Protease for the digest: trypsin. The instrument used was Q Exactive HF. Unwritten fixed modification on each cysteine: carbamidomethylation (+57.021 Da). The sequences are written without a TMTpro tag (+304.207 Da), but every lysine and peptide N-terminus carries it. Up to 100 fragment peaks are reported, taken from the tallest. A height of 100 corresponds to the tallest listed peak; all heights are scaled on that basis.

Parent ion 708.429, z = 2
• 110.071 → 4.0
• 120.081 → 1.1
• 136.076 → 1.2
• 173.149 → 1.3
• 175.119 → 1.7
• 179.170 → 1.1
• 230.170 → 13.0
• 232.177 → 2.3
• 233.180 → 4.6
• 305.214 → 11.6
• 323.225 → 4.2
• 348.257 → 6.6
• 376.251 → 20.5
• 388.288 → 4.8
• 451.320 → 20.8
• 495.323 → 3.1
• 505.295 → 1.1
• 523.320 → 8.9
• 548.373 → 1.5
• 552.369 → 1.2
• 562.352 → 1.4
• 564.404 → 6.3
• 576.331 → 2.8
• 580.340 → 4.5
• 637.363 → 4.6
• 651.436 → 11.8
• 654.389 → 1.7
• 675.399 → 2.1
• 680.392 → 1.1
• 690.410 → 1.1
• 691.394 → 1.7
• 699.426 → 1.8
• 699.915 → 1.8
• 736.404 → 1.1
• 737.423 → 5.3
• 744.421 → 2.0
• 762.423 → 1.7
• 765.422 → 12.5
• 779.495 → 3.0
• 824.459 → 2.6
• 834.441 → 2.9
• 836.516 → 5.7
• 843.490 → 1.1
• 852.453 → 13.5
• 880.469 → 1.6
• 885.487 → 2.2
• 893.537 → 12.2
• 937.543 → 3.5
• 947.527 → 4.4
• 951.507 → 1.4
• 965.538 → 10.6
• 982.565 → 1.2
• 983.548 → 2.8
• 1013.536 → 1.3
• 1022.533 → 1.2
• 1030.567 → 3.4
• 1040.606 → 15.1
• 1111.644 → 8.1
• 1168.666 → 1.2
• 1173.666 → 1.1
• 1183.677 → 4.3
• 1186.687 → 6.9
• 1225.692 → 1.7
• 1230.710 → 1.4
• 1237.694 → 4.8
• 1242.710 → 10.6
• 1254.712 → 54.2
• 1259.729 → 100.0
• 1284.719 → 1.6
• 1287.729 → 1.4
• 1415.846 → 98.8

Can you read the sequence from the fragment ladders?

The precursor's neutral mass is 1414.843 Da, given m/z 708.429 and charge 2+.

Starting from water plus a proton (19.018), the y series reads from the C-terminus:
y1 451.320: +432.302 = K(+304.21)
y2 564.404: +113.084 = L/I
y3 651.436: +87.032 = S
y4 779.495: +128.059 = Q
y5 836.516: +57.021 = G
y6 893.537: +57.021 = G
y7 1040.606: +147.069 = F
Taking the last y ion from MH+ leaves 375.24 = A with the terminal +304.21

The b series goes from the N-terminus, and its starting value is a proton (1.007):
b1 376.251: +375.244 = A with the terminal +304.21
b2 523.320: +147.069 = F
b3 580.340: +57.020 = G
b4 637.363: +57.023 = G
b5 765.422: +128.059 = Q
b6 852.453: +87.031 = S
b7 965.538: +113.085 = L/I
End of the b ladder to MH+ - H2O: 432.30 = K(+304.21)

This spectrum was matched to AFGGQSLK, which has a computed mass of 1414.843 Da. The ladders do not distinguish L from I.

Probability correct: 0.99
Explained peaks: precursor (1415.846), y1 (451.320), b1 (376.251), y7 (1040.606), b6 (852.453), b5 (765.422), y6 (893.537), y3 (651.436), intact tag (305.214), b7 (965.538), b2 (523.320), a1 (348.257), y2 (564.404), y5 (836.516), a5 (737.423), b4 (637.363), b3 (580.340), b7-H2O (947.527), a7 (937.543), a2 (495.323), y4 (779.495), b6-H2O (834.441), a6 (824.459), precursor-NH3^2 (699.915), precursor-H2O^2 (699.426), F immonium (120.081)